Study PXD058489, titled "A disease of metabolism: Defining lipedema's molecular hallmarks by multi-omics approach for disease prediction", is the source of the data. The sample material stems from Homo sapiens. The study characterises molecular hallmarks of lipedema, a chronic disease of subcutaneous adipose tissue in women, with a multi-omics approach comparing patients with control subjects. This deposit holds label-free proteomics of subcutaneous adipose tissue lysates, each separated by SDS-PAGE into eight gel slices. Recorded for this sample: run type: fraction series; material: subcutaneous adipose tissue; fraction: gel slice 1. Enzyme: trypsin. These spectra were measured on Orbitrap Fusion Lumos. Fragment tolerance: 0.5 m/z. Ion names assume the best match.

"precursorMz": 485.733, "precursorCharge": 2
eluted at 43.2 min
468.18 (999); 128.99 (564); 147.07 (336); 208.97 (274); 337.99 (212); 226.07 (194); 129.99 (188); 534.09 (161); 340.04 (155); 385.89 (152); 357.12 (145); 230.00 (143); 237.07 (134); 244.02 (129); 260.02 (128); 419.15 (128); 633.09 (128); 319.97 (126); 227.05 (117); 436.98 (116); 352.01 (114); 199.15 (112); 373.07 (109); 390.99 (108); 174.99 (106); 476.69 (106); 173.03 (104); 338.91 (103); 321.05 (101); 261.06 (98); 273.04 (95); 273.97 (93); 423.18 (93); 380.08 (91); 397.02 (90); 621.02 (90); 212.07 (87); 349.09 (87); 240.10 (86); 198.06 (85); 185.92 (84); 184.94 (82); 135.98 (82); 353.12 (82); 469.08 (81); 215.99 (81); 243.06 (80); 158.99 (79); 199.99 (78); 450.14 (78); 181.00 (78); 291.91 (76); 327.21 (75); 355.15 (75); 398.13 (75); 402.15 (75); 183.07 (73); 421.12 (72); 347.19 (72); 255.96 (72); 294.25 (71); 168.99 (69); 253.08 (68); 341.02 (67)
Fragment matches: 147.07 [y1]; 185.92 [b2]; 273.04 [b3]; 402.15 [b4]; 128.99 [y1-H2O]; 168.99 [b2-NH3]; 255.96 [b3-NH3]; 476.69 [precursor-H2O++]
First choice: QGSEPNPNK (0.90)
Chemical formula: C39H63N13O16; Calculated monoisotopic mass: 969.4516 Da; Bonds covered: 4 of 8; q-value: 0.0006; Precursor neutral mass: 969.451 Da